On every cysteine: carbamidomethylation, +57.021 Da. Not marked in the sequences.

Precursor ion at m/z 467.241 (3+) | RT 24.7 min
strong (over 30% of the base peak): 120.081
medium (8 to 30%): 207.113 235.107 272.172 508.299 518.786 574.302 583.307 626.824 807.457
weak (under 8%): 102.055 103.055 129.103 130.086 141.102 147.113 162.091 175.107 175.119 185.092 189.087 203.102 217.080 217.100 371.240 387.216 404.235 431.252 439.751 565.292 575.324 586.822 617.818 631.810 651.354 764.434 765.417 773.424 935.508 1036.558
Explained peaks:
* 175.119 = y(1) +R
* 272.172 = y(2) +P
* 371.240 = y(3) +V
* 508.299 = y(4) +H
* 807.457 = y(6) +GK(+114.04)
* 404.235 = y(6)^2
* 439.751 = y(7)^2 +A
* 935.508 = y(8) +G
* 1036.558 = y(9) +T
* 518.786 = y(9)^2
* 583.307 = y(10)^2 +E
* 626.824 = y(11)^2 +S
* 235.107 = b(2) +FS
* 574.302 = y(10)-H2O^2
* 617.818 = y(11)-H2O^2
* 207.113 = a(2)
* 189.087 = int(SE-CO)
* 217.080 = int(SE)
* 102.055 = imm(E)
* 120.081 = imm(F)
Rank 1: FSETGAGK(+114.04)HVPR
Certainty: 0.99
Alternative assignments: none found
Mods: a diglycine remnant of ubiquitin on K8
Calculated mass: 1398.7004 Da
Explained intensity: 81%
Bond coverage: 10 of 11
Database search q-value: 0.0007
Neutral mass: 1398.701 Da
Residues the ladder does not order: G7-K8

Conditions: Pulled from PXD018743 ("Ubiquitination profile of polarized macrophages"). Sample organism: Mus musculus. Conditions of this sample: material: macrophages; treatment: vehicle (PBS); extract: K-ε-GG ubiquitin remnant peptide enrichment. Enzymatic digestion was performed using trypsin. Tandem mass spectra were obtained on Q Exactive by means of HCD fragmentation.